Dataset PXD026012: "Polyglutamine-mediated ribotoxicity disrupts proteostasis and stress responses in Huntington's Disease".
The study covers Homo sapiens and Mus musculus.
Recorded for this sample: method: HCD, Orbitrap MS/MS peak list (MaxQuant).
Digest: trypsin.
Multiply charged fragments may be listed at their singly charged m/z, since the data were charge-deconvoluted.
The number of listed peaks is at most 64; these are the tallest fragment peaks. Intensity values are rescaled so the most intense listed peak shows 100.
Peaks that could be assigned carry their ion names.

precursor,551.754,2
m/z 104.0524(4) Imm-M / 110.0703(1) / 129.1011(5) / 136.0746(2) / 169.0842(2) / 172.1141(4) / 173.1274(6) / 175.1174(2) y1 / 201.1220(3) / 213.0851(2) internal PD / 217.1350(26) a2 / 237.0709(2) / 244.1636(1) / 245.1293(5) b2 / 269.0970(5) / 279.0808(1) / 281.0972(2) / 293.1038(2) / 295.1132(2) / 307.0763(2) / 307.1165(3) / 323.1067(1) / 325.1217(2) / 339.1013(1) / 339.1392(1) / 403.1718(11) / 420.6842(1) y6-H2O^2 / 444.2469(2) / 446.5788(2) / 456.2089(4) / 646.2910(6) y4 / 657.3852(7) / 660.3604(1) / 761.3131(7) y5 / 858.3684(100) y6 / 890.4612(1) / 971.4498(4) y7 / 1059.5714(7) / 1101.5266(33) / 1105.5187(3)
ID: MLPDK[Crotonyl]DC[Carbamidomethyl]R (0.90)
Molecular formula: C45H75N13O15S2; Monoisotopic mass: 1101.4947 Da; Backbone bonds with an ion: 5 of 7